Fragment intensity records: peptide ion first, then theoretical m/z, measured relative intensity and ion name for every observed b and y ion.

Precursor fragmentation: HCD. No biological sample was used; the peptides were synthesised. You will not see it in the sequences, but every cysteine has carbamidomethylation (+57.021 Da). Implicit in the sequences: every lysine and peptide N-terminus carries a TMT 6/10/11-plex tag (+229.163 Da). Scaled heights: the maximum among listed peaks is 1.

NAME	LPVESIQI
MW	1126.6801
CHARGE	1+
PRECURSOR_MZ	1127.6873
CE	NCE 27
m=260.160 h=0.060 y2+
m=343.254 h=1.000 b1+
m=373.245 h=0.020 y3+
m=440.307 h=0.060 b2+
m=460.277 h=0.020 y4+
m=539.375 h=0.380 b3+
m=589.319 h=0.030 y5+
m=668.418 h=0.740 b4+
m=755.450 h=0.660 b5+
m=785.440 h=0.860 y7+
m=868.534 h=0.980 b6+
m=996.593 h=0.790 b7+

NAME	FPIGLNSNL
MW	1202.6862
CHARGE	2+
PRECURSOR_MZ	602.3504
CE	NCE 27
m=132.102 h=0.030 y1+
m=246.145 h=0.270 y2+
m=333.177 h=0.110 y3+
m=377.239 h=0.260 b1+
m=447.220 h=0.070 y4+
m=474.291 h=0.030 b2+
m=587.375 h=0.860 b3+
m=617.325 h=0.020 y6+
m=644.397 h=0.790 b4+
m=757.481 h=1.000 b5+
m=827.462 h=0.040 y8+
m=871.524 h=0.460 b6+
m=958.556 h=0.270 b7+
m=1072.599 h=0.080 b8+

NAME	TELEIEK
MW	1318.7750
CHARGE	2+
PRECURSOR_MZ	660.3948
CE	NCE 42
m=331.218 h=0.390 b1+
m=376.276 h=0.640 y1+
m=460.260 h=0.760 b2+
m=505.318 h=0.460 y2+
m=573.345 h=0.340 b3+
m=618.402 h=0.390 y3+
m=702.387 h=1.000 b4+
m=747.445 h=0.290 y4+
m=815.471 h=0.350 b5+
m=860.529 h=0.220 y5+
m=944.514 h=0.260 b6+
m=989.572 h=0.160 y6+